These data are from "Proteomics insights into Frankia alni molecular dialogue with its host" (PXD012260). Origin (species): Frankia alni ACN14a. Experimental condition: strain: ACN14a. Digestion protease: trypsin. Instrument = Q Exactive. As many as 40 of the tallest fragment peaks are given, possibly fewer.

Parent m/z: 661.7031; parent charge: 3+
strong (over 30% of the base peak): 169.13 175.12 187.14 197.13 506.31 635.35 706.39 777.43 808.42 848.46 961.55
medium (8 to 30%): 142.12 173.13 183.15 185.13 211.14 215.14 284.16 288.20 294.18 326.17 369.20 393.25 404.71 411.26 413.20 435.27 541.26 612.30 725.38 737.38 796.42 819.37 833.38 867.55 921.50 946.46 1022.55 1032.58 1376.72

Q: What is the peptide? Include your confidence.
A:
* LTPVPVSEQALAAAEAFLR	almost certain, 99%

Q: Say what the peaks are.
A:
m/z 175.12: y1
m/z 185.13: int AL
m/z 187.14: a2
m/z 197.13: b2-H2O
m/z 215.14: b2
m/z 284.16: int PVS
m/z 288.20: y2
m/z 294.18: b3-H2O
m/z 393.25: b4-H2O
m/z 411.26: b4
m/z 413.20: int PVSE
m/z 435.27: y3
m/z 506.31: y4
m/z 541.26: int PVSEQ
m/z 612.30: int PVSEQA
m/z 635.35: y5
m/z 706.39: y6
m/z 777.43: y7
m/z 848.46: y8
m/z 961.55: y9
m/z 1022.55: b10
m/z 1032.58: y10
m/z 1376.72: y13

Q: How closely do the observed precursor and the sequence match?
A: The mass error is +1.9 ppm, as the calculated m/z is 661.7018.